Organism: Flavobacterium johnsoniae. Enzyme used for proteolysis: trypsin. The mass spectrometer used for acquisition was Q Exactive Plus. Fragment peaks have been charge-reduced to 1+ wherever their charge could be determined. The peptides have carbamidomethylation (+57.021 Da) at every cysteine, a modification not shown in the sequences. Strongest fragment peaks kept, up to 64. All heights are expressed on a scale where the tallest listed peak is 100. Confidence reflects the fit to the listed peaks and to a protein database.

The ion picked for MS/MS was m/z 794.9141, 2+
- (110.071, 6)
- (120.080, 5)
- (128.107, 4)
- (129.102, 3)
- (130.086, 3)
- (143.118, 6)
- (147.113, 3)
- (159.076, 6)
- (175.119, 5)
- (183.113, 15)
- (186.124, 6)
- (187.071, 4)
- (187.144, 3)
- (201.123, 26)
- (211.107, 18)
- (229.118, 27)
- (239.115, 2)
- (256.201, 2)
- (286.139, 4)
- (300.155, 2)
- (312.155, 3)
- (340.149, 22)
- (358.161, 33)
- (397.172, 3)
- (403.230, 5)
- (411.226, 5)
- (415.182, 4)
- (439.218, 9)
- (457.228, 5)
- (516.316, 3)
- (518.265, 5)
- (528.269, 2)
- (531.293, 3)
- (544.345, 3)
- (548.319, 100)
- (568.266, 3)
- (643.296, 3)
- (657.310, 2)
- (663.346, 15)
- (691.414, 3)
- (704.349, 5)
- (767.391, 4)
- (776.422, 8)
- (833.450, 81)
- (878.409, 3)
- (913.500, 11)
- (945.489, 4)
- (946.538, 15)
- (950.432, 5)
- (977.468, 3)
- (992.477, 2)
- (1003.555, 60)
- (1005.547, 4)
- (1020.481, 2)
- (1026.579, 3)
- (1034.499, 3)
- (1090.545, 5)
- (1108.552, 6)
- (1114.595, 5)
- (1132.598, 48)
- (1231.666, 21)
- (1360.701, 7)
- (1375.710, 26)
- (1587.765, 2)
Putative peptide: EVEVEGIGLDPLYR, 99%
Mods: none
Formula: C71H113N17O24
Calculated monoisotopic mass: 1587.8144 Da
Precursor mass error: -0.5 ppm
Bonds covered: 10 of 13
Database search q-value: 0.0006
Source protein: Protein involved in gliding motility SprA (SAMN05444388_101261, A0A1M5G5I4)
Location: 1746-1759
Order not fixed by the main ion series: E1-V2, P11-Y13
What each peak is: internal EG-28 = 159.076 | y1 = 175.119 | internal EG = 187.071 | a2 = 201.123 | b2-18 = 211.107 | b2 = 229.118 | internal VEG = 286.139 | internal EGI = 300.155 | b3-18 = 340.149 | b3 = 358.161 | internal EVEG = 415.182 | b4-18 = 439.218 | b4 = 457.228 | y4-17 = 531.293 | y4 = 548.319 | b5-18 = 568.266 | b6 = 643.296 | y5 = 663.346 | y6 = 776.422 | y7 = 833.450 | y8 = 946.538 | y9 = 1003.555 | y10-18 = 1114.595 | y10 = 1132.598 | y11 = 1231.666 | y12 = 1360.701